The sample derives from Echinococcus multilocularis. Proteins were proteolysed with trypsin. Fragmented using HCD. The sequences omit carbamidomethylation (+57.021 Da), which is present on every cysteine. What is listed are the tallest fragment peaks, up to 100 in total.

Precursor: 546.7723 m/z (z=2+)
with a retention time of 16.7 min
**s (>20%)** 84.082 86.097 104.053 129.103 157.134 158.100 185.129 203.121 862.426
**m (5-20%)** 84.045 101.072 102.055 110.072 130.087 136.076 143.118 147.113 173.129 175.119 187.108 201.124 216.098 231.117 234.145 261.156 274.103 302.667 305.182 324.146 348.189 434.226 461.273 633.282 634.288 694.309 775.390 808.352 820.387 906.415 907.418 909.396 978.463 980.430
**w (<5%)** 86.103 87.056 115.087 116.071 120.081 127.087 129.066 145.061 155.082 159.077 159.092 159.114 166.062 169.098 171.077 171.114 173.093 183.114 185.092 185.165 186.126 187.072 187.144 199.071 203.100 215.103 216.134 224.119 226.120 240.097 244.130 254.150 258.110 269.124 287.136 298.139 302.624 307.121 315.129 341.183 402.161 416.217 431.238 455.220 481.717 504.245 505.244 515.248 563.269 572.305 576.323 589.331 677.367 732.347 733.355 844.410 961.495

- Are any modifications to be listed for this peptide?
  No modifications to list.

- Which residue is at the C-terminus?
  Lysine (K)

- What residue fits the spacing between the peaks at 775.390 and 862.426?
  The gap is 87.036, which matches serine (S), residue mass 87.032.

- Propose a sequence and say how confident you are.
  MVSGEQLSNK - 99%

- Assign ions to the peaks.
  147.113 [y1], 261.156 [y2], 348.189 [y3], 461.273 [y4], 589.331 [y5], 775.390 [y7], 862.426 [y8], 961.495 [y9], 231.117 [b2], 129.103 [y1-H2O], 130.087 [y1-NH3], 244.130 [y2-NH3], 572.305 [y5-NH3], 844.410 [y8-H2O], 203.121 [a2], 274.103 [int SGE], 315.129 [int GEQ], 402.161 [int SGEQ], 84.045 [imm E-H2O], 84.082 [imm K-NH3], 86.097 [imm L/I], 87.056 [imm N], 101.072 [imm Q], 102.055 [imm E], 104.053 [imm M]
Likely co-fragmented peptide: IATNMEEASK, 2+, precursor 547.26. Ions: 185.129 [b2], 234.145 [y2], 305.182 [y3], 434.226 [y4], 563.269 [y5], 694.309 [y6], 808.352 [y7], 909.396 [y8], 980.430 [y9]